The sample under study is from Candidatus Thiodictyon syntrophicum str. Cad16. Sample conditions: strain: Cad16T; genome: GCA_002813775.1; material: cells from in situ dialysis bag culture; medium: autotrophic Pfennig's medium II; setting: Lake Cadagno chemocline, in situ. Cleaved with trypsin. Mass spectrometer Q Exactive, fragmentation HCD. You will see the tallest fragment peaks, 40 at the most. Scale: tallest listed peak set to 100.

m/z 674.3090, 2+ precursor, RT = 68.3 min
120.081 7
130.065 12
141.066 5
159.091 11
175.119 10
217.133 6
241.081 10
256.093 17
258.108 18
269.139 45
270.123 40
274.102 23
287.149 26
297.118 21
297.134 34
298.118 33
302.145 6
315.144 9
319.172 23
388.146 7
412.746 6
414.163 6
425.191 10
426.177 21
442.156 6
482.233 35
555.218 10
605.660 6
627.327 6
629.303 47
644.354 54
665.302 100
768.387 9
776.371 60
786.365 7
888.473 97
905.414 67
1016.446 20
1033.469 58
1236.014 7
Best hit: QWQEFFYGSR [confident, 99%]
Mods: none
Theoretical neutral mass: 1346.6044 Da
Mass error: -0.7 ppm
Cleavages seen: 7 of 9
Taxon: Candidatus Thiodictyon
Observed mass: 1346.603 Da
Order taken from the database: Q1-W2, G8-S9
Labelled peaks: 175.119 [y1], 319.172 [y3], 482.233 [y4], 629.303 [y5], 776.371 [y6], 905.414 [y7], 1033.469 [y8], 315.144 [b2], 302.145 [y3-NH3], 1016.446 [y8-NH3], 297.134 [b2-H2O], 298.118 [b2-NH3], 425.191 [b3-H2O], 426.177 [b3-NH3], 555.218 [b4-NH3], 287.149 [a2], 665.302 [precursor-H2O(2+)], 258.108 [QE internal], 120.081 [imm F], 159.091 [imm W]